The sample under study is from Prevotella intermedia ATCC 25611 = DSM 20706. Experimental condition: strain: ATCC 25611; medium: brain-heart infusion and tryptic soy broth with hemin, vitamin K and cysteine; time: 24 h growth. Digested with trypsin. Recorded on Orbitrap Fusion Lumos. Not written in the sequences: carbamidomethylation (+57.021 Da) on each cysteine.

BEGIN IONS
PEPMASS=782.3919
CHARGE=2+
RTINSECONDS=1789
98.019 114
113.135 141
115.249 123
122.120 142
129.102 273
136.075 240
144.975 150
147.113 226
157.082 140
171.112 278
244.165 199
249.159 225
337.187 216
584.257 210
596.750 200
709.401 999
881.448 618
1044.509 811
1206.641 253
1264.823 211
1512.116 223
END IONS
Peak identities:
147.113,y1 +K
709.401,y6
881.448,y8 +GD
1044.509,y9 +Y
171.112,b2 +VA
129.102,y1-H2O
244.165,a3
136.075,Y immonium
Peptide call: VATTFYGDPSHQLK, probability 0.90
Elemental formula: C71H106N18O22
Backbone bonds with an ion: 5 of 13
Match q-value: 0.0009
From protein: UDP-N-acetylmuramoyl-L-alanyl-D-glutamate--2,6-diaminopimelate ligase (murE, A0A2M8MBC5)
Species: Prevotella intermedia
Precursor neutral mass: 1562.769 Da
Order not fixed by the main ion series: V1-A2, T3-F5, G7-D8, P9-L13